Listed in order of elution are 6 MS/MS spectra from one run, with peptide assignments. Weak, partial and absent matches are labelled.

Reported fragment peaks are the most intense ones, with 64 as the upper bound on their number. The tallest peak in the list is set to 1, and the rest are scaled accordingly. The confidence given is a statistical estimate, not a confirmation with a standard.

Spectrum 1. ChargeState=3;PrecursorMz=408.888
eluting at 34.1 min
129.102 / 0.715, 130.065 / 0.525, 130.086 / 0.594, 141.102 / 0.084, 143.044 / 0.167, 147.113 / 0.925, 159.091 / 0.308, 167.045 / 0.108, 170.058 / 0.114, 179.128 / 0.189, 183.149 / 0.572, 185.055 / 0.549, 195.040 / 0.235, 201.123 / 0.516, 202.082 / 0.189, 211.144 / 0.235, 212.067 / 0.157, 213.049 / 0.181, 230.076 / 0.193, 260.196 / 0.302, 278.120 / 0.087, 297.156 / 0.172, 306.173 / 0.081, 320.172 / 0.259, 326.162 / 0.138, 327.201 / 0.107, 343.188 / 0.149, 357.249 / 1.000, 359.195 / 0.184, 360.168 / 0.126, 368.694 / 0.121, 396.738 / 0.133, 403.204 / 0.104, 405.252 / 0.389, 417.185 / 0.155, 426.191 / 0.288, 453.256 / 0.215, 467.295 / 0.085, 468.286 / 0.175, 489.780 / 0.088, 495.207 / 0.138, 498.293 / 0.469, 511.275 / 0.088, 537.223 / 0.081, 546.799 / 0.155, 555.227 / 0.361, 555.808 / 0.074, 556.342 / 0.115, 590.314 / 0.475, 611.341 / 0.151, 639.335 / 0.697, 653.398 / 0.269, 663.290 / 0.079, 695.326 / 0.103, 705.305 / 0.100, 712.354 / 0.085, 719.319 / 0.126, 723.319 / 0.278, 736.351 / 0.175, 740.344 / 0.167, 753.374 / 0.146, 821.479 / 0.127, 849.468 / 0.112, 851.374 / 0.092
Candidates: {"DNWRPAQPLK": 0.99}
Modified residues: none | Chemical formula: C55H85N17O15 | Cleavages seen: 8 of 9 | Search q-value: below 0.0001 | Precursor neutral mass: 1223.642 Da
Peak labels: {"y1-H2O": 129.102, "y1-NH3": 130.086, "y1": 147.113, "W immonium": 159.091, "y3²⁺": 179.128, "internal PL-CO": 183.149, "a2": 202.082, "internal PL": 211.144, "b2-H2O": 212.067, "b2-NH3": 213.049, "b2": 230.076, "y2": 260.196, "b4-NH3²⁺": 278.120, "internal PAQ": 297.156, "y6²⁺": 327.201, "internal WR": 343.188, "y3": 357.249, "y7-NH3²⁺": 396.738, "y7²⁺": 405.252, "b7-NH3²⁺": 426.191, "internal RPAQ": 453.256, "y4-H2O": 467.295, "y4-NH3": 468.286, "y8-NH3²⁺": 489.780, "y8²⁺": 498.293, "internal WRPA": 511.275, "y9-NH3²⁺": 546.799, "b4-NH3": 555.227, "y5": 556.342, "y6": 653.398, "a6": 712.354, "b6-NH3": 723.319, "b6": 740.344, "b7-NH3": 851.374}

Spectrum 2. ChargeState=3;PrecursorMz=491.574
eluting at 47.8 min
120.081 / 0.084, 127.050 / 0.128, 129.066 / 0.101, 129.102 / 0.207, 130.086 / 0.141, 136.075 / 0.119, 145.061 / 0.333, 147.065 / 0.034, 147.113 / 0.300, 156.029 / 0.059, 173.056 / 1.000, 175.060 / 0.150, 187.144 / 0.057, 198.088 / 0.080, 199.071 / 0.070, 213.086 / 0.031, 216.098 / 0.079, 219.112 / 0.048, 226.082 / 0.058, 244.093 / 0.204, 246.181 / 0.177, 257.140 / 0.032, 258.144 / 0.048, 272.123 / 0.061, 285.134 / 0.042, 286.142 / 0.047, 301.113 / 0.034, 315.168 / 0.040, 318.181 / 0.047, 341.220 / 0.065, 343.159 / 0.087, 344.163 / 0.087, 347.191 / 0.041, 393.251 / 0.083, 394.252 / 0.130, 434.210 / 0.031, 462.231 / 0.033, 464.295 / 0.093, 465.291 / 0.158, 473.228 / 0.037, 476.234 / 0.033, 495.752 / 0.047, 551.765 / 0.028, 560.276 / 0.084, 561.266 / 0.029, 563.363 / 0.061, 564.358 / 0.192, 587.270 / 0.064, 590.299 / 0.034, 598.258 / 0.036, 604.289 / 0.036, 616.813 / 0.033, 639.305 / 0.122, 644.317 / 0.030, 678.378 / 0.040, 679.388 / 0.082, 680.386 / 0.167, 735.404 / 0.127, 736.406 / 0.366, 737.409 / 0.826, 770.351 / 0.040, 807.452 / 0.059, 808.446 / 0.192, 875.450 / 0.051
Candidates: {"[-18.0106]-EEIERMVQEAEK": 0.40, "none of these": 0.60}
Precursor neutral mass: 1471.700 Da
Peak labels: {"y1-H2O": 129.102, "y1-NH3": 130.086, "y1": 147.113, "a2": 213.086, "y2-H2O": 258.144, "y3": 347.191, "y4": 476.234, "y8²⁺": 495.752, "y9-NH3²⁺": 551.765, "y9²⁺": 560.276, "y5-NH3": 587.270, "y5": 604.289, "y10²⁺": 616.813, "b5": 639.305, "b6": 770.351}

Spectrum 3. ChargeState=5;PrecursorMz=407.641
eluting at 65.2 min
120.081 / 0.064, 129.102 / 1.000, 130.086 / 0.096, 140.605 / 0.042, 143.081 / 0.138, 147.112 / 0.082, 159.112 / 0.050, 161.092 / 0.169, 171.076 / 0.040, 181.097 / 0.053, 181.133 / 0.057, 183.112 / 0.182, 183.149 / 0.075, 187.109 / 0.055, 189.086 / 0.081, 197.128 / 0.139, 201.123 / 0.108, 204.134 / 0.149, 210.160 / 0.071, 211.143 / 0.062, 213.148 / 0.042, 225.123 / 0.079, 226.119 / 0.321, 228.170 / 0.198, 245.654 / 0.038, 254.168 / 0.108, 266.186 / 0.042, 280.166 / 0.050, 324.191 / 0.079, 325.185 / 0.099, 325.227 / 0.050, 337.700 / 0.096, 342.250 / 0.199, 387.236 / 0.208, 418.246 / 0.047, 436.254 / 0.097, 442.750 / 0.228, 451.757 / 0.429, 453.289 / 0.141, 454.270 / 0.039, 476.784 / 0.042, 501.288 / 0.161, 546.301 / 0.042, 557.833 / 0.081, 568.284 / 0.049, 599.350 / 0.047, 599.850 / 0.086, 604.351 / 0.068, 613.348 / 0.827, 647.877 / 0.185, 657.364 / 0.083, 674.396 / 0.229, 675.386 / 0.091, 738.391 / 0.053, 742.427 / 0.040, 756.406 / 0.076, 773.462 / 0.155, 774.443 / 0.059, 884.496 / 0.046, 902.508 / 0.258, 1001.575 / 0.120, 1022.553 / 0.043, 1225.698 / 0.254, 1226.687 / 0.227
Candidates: {"KVPQVSTPT[-18.0106]LVEVSRNLGK": 0.90}
Modified residues: dehydration on T9 | Chemical formula: C90H156N26O27 | Cleavages seen: 12 of 18 | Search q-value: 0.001 | Precursor neutral mass: 2033.169 Da
Peak labels: {"y1-H2O": 129.102, "y1-NH3": 130.086, "y1": 147.112, "y3²⁺": 159.112, "y2-NH3": 187.109, "y2": 204.134, "b2-H2O": 210.160, "b2-NH3": 211.143, "b2": 228.170, "internal VPQ": 325.185, "b3": 325.227, "y6²⁺": 337.700, "y7²⁺": 387.236, "b4-NH3": 436.254, "y8-H2O²⁺": 442.750, "y8²⁺": 451.757, "y9²⁺": 501.288, "y10²⁺": 557.833, "y11²⁺": 599.350, "y12²⁺": 647.877, "y6-NH3": 657.364, "y6": 674.396, "y7": 773.462, "y8-H2O": 884.496, "y8": 902.508, "y9": 1001.575}

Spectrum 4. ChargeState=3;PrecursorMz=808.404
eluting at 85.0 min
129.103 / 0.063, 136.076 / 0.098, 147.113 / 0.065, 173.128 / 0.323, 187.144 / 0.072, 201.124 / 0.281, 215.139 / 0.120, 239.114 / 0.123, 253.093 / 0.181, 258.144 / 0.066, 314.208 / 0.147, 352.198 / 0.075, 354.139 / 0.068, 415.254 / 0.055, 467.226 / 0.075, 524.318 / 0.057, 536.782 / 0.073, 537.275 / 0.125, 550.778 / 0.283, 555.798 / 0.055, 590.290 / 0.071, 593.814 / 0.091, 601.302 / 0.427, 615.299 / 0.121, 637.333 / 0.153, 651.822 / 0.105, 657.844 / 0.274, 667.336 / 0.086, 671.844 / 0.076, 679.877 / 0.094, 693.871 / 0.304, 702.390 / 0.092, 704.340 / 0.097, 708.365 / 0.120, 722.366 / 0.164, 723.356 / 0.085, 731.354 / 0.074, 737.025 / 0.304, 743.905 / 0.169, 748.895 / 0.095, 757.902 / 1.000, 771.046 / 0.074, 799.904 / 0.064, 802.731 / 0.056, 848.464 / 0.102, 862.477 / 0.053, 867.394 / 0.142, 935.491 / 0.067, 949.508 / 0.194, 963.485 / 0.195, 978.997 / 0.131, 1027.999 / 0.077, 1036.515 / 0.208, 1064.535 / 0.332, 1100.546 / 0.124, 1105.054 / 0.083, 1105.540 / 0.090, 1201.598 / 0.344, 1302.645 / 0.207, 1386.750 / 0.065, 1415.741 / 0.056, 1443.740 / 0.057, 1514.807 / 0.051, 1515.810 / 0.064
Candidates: {"LTHDSSIRYLQEIYNSNNQK": 0.99}
Modified residues: none | Chemical formula: C104H163N31O36 | Cleavages seen: 12 of 19 | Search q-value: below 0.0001 | Precursor neutral mass: 2422.190 Da
Peak labels: {"y1-H2O": 129.103, "Y immonium": 136.076, "y1": 147.113, "a2": 187.144, "b2": 215.139, "y2-NH3": 258.144, "b3": 352.198, "internal THD": 354.139, "b4": 467.226, "b9²⁺": 537.275, "y5": 590.290, "b10²⁺": 593.814, "b11²⁺": 657.844, "y6": 704.340, "b12²⁺": 722.366, "y18³⁺": 737.025, "parent-NH3³⁺": 802.731, "y7": 867.394, "y15²⁺": 935.491, "y16²⁺": 978.997, "y17-NH3²⁺": 1027.999, "y17²⁺": 1036.515, "y18²⁺": 1105.054, "b12": 1443.740}

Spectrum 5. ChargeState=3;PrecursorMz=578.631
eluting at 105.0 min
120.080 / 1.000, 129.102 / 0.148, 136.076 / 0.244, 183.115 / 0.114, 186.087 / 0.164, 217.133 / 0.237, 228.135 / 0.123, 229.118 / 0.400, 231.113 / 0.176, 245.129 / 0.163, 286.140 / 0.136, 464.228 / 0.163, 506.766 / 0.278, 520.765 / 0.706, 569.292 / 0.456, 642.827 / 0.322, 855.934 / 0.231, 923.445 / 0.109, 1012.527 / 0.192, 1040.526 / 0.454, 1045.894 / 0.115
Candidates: {"VDSHFRQGIPFFGQV": 0.90}
Modified residues: none | Chemical formula: C81H116N22O21 | Cleavages seen: 4 of 14 | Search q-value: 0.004 | Precursor neutral mass: 1732.871 Da
Peak labels: {"F immonium": 120.080, "internal QG": 186.087, "internal PF-CO": 217.133, "y2-H2O": 228.135, "y2-NH3": 229.118, "internal PF": 245.129, "y3-NH3": 286.140, "b8²⁺": 464.228, "b9²⁺": 520.765, "b10²⁺": 569.292, "b11²⁺": 642.827, "a9": 1012.527, "b9": 1040.526}

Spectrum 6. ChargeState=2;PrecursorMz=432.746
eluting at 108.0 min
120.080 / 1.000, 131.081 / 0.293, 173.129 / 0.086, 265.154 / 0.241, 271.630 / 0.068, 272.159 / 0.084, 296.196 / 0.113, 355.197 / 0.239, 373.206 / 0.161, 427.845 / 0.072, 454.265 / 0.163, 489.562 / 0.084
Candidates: {"SALTVQFV": 0.60, "none of these": 0.40}
Precursor neutral mass: 863.477 Da
Peak labels: {"F immonium": 120.080, "a2": 131.081, "y2": 265.154, "b3": 272.159, "b4-H2O": 355.197, "b4": 373.206, "b5-H2O": 454.265}

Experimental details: Source species: Homo sapiens. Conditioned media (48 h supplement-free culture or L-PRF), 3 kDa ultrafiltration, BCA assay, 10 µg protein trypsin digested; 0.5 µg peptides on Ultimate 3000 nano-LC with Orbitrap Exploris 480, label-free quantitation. Conditions of this sample: material: L-PRF conditioned medium; extract: conditioned medium, 3 kDa ultrafiltration. The protein sample was treated with trypsin for digestion. Fragmentation method: HCD.